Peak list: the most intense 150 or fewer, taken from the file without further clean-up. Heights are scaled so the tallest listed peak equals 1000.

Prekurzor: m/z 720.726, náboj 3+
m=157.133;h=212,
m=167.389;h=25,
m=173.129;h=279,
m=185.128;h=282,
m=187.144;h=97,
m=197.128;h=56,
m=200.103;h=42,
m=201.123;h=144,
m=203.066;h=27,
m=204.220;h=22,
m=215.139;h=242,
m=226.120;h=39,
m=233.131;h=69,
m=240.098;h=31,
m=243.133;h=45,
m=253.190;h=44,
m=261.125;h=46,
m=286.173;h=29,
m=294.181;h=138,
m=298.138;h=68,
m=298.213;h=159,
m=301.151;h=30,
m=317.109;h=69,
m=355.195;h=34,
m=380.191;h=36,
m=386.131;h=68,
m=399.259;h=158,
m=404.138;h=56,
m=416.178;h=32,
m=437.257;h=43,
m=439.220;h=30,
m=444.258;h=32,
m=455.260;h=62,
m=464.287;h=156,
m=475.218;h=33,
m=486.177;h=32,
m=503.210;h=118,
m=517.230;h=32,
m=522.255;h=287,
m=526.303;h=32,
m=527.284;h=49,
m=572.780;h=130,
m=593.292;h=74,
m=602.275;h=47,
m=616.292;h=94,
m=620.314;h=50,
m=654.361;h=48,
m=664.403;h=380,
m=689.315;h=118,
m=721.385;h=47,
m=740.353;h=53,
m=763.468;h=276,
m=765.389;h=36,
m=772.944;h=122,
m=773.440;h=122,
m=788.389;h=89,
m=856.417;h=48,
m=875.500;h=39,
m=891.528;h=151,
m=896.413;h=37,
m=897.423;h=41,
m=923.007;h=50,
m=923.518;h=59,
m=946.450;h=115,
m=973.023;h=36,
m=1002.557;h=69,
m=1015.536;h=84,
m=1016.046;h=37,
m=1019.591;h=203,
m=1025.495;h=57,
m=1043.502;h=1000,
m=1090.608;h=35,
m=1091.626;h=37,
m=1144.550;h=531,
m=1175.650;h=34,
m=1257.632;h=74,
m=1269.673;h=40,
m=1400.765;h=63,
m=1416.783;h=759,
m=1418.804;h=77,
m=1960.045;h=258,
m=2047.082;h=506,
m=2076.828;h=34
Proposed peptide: LSDSNVKPQTAQQVSLGLFK, probability 0.99
Modified residues: none
Formula: C95H158N26O31
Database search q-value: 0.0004
Organism: Flavobacterium johnsoniae
Stretches of unproven order: S4-N5, P8-A11, S15-L16, G17-L18, F19-K20
Annotation: 173.13 is a2; 200.10 is internal AQ; 201.12 is b2; 203.07 is internal SD; 226.12 is internal PQ; 294.18 is y2; 298.14 is b3-H2O; 301.15 is internal SNV; 317.11 is internal DSN; 404.14 is internal SDSN; 416.18 is internal DSNV; 437.26 is y8-H2O 2+; 455.26 is internal KPQT; 464.29 is y4; 517.23 is b5; 616.29 is b6; 664.40 is y6; 763.47 is y7; 772.94 is y14 2+; 773.44 is y14 2+ iso1; 891.53 is y8; 923.01 is y17 2+; 1002.56 is y9-NH3; 1015.54 is y19-NH3 2+; 1016.05 is y19-NH3 2+ iso1; 1019.59 is y9; 1416.78 is y13; 1960.05 is y18; 2047.08 is y19

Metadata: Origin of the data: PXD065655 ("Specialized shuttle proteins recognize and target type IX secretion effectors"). Organism of origin: Flavobacterium johnsoniae. Sample conditions: strain: CJ1827 (streptomycin-resistant derivative of ATCC 17061); material: cell lysate; medium: Casitone Yeast Extract (CYE); extract: anti-GFP co-immunoprecipitation after DSSO cross-linking. Digested with trypsin. The instrument used was Q Exactive Plus. Fragment peaks have been charge-reduced to 1+ wherever their charge could be determined.